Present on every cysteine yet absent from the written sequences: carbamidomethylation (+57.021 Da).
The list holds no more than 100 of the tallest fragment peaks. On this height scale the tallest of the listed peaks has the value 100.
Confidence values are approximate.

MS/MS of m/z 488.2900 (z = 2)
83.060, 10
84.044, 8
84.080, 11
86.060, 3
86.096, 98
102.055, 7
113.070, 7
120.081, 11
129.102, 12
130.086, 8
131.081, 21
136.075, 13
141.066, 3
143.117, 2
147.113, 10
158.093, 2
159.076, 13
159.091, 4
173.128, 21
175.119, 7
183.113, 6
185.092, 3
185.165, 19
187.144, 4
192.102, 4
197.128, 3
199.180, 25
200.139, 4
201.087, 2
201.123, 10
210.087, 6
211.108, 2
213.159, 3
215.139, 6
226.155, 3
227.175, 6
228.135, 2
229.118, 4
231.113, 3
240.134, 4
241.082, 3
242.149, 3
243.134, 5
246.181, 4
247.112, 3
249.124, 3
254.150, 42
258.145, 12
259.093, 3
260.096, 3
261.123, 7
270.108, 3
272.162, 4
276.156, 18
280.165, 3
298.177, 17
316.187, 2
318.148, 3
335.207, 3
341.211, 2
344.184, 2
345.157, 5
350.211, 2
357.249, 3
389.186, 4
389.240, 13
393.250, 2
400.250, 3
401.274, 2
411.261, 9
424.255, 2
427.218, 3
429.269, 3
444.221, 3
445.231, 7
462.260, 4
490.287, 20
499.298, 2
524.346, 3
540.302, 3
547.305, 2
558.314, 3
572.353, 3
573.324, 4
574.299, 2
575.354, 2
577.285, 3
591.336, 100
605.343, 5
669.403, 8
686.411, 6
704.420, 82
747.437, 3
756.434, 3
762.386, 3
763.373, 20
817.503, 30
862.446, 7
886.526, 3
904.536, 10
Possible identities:
  ASLITTIEK, 99%
Modified residues: none | Precursor mass error: +0.7 ppm | Bond coverage: 8 of 8 | Residues whose order the peaks leave open: none
Interpreted peaks: [(84.044, "imm. E-H2O"), (84.080, "imm. K-NH3"), (86.096, "imm. L/I"), (102.055, "imm. E"), (129.102, "y1-H2O"), (130.086, "y1-NH3"), (131.081, "a2"), (141.066, "b2-H2O"), (147.113, "y1"), (159.076, "b2"), (173.128, "SL-CO internal"), (183.113, "SL-H2O internal"), (187.144, "IT-CO internal"), (197.128, "IT-H2O internal"), (199.180, "LI-CO internal"), (201.123, "SL internal"), (215.139, "IT internal"), (227.175, "LI internal"), (243.134, "IE internal"), (254.150, "b3-H2O"), (258.145, "y2-H2O"), (272.162, "b3"), (276.156, "y2"), (298.177, "ITT-H2O internal"), (316.187, "ITT internal"), (344.184, "TIE internal"), (389.240, "y3"), (400.250, "y7-H2O(2+)"), (429.269, "LITT internal"), (445.231, "TTIE internal"), (490.287, "y4"), (573.324, "y5-H2O"), (591.336, "y5"), (686.411, "y6-H2O"), (704.420, "y6"), (817.503, "y7"), (886.526, "y8-H2O"), (904.536, "y8")]

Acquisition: Sample source (organism): Lathyrus oleraceus. Experimental condition: material: chloroplast membrane fraction; extract: sucrose gradient membrane fraction, in-gel tryptic digest. enzyme=trypsin. The instrument used was Orbitrap Eclipse.